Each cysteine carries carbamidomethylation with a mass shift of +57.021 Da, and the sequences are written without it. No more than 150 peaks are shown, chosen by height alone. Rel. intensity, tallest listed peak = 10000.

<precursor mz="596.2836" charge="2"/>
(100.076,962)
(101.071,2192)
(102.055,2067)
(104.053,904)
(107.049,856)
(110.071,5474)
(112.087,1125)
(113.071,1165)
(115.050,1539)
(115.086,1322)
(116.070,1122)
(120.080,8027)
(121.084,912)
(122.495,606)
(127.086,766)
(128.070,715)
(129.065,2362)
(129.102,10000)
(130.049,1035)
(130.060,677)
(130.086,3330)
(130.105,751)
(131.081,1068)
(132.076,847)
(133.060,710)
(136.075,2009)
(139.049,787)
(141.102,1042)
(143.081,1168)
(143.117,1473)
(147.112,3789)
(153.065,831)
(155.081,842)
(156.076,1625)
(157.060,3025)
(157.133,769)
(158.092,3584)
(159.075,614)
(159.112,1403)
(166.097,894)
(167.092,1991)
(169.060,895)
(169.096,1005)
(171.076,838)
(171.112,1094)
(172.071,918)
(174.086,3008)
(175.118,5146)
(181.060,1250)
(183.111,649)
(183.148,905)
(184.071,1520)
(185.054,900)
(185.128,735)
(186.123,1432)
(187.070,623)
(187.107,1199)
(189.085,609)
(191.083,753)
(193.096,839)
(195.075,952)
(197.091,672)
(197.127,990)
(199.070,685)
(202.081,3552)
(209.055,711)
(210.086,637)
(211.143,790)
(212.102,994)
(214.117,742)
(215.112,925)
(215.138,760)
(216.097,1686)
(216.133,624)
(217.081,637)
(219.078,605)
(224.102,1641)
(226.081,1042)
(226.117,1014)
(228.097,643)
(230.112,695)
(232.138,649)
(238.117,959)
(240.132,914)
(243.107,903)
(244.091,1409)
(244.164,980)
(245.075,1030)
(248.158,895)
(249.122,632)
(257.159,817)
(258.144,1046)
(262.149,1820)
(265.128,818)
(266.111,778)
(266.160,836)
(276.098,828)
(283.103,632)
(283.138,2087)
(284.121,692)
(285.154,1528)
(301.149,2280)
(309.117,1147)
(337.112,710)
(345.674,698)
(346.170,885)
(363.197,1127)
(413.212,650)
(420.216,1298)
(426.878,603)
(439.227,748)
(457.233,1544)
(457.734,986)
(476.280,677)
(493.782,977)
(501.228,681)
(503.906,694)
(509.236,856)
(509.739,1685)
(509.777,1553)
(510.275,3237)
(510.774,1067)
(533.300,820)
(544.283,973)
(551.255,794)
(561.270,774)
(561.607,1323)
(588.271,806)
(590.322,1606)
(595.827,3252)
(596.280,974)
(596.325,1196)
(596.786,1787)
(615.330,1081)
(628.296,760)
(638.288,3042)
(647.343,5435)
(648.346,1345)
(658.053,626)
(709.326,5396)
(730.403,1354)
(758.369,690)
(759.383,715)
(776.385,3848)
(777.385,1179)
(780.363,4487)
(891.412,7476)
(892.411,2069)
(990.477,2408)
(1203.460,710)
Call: NSVDEGGGITSR (prob. 99%)
Intensity explained: 28%
Backbone bonds with an ion: 10 of 11
From protein: BMA-NKCC-1 (Bma-nkcc-1, A0A1I9GEI1)
Taxon: Brugia malayi
Measured neutral mass: 1190.553 Da
Fragment assignments: 102.055 -> imm(E), 112.087 -> imm(R-NH3), 158.092 -> y1-NH3, 172.071 -> GGG internal, 174.086 -> a2, 175.118 -> y1, 184.071 -> b2-H2O, 185.054 -> b2-NH3, 202.081 -> b2, 226.081 -> EGG-H2O internal, 244.091 -> EGG internal, 262.149 -> y2, 283.138 -> b3-H2O, 284.121 -> b3-NH3, 285.154 -> GGGI internal, 301.149 -> b3, 346.170 -> y3-NH3, 363.197 -> y3, 476.280 -> y4, 533.300 -> y5, 590.322 -> y6, 596.280 -> p²⁺, 647.343 -> y7, 648.346 -> y7 M+1, 758.369 -> y8-H2O, 776.385 -> y8, 777.385 -> y8 M+1, 891.412 -> y9, 892.411 -> y9 M+1, 990.477 -> y10

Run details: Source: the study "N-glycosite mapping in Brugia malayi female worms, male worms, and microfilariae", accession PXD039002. Organism(s): Brugia malayi. Sample conditions: material: microfilariae; time: microfilariae; treatment: PNGase F deglycosylation in 18O water; extract: total tryptic peptides (no enrichment). The protease used was trypsin. Instrument: Q Exactive (fragmentation by HCD).